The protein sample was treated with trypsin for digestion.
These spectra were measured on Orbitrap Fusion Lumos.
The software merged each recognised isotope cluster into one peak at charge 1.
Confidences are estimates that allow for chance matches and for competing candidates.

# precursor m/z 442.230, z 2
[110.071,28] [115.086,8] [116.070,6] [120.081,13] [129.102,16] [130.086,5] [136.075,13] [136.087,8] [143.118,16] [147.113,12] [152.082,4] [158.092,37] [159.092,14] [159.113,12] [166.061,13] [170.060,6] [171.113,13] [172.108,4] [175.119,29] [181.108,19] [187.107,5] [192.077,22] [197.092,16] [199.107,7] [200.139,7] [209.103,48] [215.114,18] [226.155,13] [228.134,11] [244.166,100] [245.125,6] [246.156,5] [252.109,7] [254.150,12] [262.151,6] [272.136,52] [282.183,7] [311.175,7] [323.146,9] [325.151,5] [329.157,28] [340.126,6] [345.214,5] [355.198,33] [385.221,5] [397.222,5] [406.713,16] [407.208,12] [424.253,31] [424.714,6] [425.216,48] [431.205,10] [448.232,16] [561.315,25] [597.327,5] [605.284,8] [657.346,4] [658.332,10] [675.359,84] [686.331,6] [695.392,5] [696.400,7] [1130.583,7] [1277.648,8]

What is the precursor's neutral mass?
882.445 Da, where the mass equals 2 times (m/z − 1.00728).

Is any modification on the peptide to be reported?
No.

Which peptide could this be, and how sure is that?
- AHNIWSR (very strong, 99%)

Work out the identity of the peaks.
mz,ion
110.071,immonium H
158.092,y1-NH3+
159.092,immonium W
175.119,y1+
181.108,a2+
209.103,b2+
245.125,y2-NH3+
262.151,y2+
323.146,b3+
406.713,y6++
431.205,y3-NH3+
448.232,y3+
561.315,y4+
605.284,b5-NH3+
657.346,y5-H2O+
658.332,y5-NH3+
675.359,y5+

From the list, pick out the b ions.
b2 and b3.

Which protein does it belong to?
Predicted gene 15107 (Gm15107, B1B0X0), residues 341 to 347.

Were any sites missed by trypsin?
There are none.